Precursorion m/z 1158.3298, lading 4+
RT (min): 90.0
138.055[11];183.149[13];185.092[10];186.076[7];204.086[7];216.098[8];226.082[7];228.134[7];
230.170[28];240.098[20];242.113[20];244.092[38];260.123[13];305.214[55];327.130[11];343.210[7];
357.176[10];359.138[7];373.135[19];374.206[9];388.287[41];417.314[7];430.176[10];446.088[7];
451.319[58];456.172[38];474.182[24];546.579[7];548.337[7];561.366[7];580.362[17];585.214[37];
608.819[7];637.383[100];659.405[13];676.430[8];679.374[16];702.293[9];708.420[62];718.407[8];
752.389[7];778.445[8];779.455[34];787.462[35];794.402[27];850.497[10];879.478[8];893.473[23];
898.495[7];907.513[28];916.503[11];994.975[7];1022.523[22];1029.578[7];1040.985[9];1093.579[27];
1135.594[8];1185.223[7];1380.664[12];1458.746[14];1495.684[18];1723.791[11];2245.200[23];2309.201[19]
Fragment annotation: [(451.319, "y1"), (580.362, "y2"), (637.383, "y3"), (708.420, "y4"), (779.455, "y5"), (850.497, "y6"), (907.513, "y7"), (1093.579, "y9"), (2309.201, "y17"), (373.135, "b3"), (474.182, "b4"), (702.293, "b6"), (1380.664, "b9"), (1495.684, "b10"), (1723.791, "b12"), (1458.746, "y13-CH4SO"), (2245.200, "y17-CH4SO"), (240.098, "b2-H2O"), (456.172, "b4-H2O"), (585.214, "b5-H2O"), (216.098, "int QD-CO"), (228.134, "int LN"), (244.092, "int QD"), (357.176, "int ELN"), (359.138, "int PM[Oxidation]N"), (430.176, "int PM[Oxidation]NA"), (548.337, "int K[TMTpro]D"), (561.366, "int K[TMTpro]Q"), (659.405, "int PEK[TMTpro]"), (679.374, "int DMK[TMTpro]"), (778.445, "int VDMK[TMTpro]"), (787.462, "int PEK[TMTpro]Q"), (794.402, "int DMK[TMTpro]D"), (305.214, "whole tag")]
Hits:
1) [Acetyl]-SQDTEVDMK[TMTpro]DVELNELEPEK[TMTpro]QPM[Oxidation]NAADGAAAGEK[TMTpro] (90%)
Chemical formula: C176[13C]21H320N44[15N]6O72S2
Theoretical neutral mass: 4629.2884 Da
Mass error: +0.4 ppm
Source protein: Amino acid transporter heavy chain SLC3A2 (Slc3a2, P10852)
Location: 2-35
Species: Mus musculus
Precursor neutral mass: 4629.290 Da

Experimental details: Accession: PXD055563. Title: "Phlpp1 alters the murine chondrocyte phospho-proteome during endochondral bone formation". Species of origin: Mus musculus. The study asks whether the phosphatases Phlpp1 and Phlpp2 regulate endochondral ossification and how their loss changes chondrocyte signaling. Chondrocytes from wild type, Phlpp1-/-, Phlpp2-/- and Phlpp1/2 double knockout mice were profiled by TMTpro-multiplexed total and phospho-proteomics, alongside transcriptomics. Proteolysis: trypsin. Run on Orbitrap Fusion Lumos.